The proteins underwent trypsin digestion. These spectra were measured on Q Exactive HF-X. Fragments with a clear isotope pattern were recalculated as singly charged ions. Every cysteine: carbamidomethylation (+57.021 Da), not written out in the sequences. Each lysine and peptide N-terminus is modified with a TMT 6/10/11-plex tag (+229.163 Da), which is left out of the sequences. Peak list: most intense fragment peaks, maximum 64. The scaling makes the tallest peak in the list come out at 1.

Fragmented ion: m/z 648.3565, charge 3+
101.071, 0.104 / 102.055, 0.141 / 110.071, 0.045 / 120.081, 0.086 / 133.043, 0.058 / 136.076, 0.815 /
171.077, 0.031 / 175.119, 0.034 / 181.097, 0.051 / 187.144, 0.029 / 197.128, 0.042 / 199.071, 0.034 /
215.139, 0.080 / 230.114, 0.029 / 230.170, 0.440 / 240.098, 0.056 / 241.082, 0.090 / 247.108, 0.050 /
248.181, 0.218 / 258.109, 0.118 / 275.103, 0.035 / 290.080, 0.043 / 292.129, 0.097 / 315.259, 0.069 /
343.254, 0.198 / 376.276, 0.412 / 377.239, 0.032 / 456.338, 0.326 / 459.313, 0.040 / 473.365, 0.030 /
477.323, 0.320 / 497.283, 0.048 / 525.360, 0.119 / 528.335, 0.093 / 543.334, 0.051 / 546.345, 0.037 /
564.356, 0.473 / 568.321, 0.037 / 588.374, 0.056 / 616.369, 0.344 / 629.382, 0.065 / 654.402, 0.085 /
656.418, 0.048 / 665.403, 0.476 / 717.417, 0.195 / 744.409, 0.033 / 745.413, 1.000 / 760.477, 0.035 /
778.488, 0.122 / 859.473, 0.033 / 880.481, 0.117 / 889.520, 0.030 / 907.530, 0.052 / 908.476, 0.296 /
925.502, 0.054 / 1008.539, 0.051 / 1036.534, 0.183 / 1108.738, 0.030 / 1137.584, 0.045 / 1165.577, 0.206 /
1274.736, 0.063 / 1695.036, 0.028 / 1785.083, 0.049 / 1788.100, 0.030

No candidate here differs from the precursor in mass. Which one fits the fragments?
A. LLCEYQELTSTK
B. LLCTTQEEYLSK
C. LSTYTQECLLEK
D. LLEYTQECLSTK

(A)
Match counts for b and y ions: 13 for A, 5 for B, 2 for C and 5 for D.

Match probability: 0.99
Fragment ions:
101.071  Q immonium
102.055  E immonium
133.043  C(cam) immonium
136.076  Y immonium
187.144  int LT-28
197.128  int LT-18
215.139  int LT
230.114  int QE-28
230.170  intact tag
240.098  int QE-18
258.109  int QE
290.080  int CE
292.129  int YQ
315.259  a1
343.254  b1
376.276  y1
456.338  b2
459.313  y2-18
477.323  y2
546.345  y3-18
564.356  y3
588.374  a3
616.369  b3
665.403  y4
717.417  a4
745.413  b4
760.477  y5-18
778.488  y5
880.481  a5
889.520  y6-18
907.530  y6
908.476  b5
1008.539  a6
1036.534  b6
1137.584  a7
1165.577  b7